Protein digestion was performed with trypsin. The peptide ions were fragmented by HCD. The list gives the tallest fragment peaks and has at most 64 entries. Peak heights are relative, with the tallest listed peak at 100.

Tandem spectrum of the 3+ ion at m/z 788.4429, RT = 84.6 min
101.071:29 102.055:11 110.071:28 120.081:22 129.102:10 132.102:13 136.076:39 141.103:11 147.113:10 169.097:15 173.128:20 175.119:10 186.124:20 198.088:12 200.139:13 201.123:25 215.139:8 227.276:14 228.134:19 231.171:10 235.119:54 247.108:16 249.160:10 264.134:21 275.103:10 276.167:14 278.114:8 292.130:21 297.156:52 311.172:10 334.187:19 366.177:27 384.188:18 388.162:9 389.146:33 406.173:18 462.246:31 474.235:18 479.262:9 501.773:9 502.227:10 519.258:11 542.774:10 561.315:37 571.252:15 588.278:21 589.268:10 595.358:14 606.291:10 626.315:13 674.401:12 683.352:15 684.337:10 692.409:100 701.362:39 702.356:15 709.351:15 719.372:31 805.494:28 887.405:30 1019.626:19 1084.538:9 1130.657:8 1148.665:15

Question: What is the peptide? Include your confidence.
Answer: QYNISLPAQSLETLIPHVQVI [90%]

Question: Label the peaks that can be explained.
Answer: a1 at 101.071, imm E at 102.055, imm H at 110.071, y1 at 132.102, imm Y at 136.076, int. PA-CO at 141.103, int. PA at 169.097, int. IS-CO at 173.128, int. NI-CO at 200.139, int. IS at 201.123, int. TL at 215.139, int. NI at 228.134, y2 at 231.171, int. PH at 235.119, a2 at 264.134, b2-NH3 at 275.103, int. YN at 278.114, b2 at 292.130, int. PAQ at 297.156, int. PHV at 334.187, int. PAQS at 384.188, b3-H2O at 388.162, b3-NH3 at 389.146, b3 at 406.173, int. PHVQ at 462.246, b4-NH3 at 502.227, b4 at 519.258, int. PHVQV at 561.315, b5-H2O at 588.278, b5-NH3 at 589.268, y5 at 595.358, b5 at 606.291, int. PAQSLE at 626.315, y6 at 692.409, b6-H2O at 701.362, b6 at 719.372, y7 at 805.494, y9 at 1019.626, b10-H2O at 1084.538, y10-H2O at 1130.657, y10 at 1148.665

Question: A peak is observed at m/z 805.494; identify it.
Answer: The peak at m/z 805.494 is the ion y7, which here means the last 7 residues (IPHVQVI), charge 1+.

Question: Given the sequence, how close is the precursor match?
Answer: Error in ppm: +7.3 (calculated m/z 788.4372).

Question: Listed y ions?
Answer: y1, y2, y5, y6, y7, y9 and y10.